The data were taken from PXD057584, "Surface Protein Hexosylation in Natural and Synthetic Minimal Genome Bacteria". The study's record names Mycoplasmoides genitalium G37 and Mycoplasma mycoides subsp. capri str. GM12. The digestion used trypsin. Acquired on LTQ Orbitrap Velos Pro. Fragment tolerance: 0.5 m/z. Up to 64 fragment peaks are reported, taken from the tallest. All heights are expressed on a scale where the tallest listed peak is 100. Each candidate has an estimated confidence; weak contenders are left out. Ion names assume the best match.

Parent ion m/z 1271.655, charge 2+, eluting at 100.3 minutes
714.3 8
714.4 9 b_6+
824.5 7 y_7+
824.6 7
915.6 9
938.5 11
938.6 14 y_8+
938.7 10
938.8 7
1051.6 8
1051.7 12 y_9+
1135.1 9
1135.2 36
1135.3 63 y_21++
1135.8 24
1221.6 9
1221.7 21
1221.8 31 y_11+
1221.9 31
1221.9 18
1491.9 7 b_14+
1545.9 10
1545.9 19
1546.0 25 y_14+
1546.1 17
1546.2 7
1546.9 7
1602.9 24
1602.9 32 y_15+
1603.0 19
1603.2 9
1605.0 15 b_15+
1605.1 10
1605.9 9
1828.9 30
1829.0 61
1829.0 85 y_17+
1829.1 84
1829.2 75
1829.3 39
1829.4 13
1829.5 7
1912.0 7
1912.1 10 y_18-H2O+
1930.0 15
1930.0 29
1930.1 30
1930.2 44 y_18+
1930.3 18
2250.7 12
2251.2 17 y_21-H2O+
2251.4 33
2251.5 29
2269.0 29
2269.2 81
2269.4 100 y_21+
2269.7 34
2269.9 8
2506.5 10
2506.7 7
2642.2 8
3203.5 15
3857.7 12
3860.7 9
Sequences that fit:
1. IC(cam)PIETPEGPNIGLINNLSTYAR: 90%
Calculated mass: 2541.2897 Da
Explained intensity: 32%
Bond coverage: 9 of 22
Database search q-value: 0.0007
Neutral mass: 2541.295 Da
Residues the ladder does not order: I1-C2, P3-E5, P7-E8, P10-I12, G13-L14, N17-R23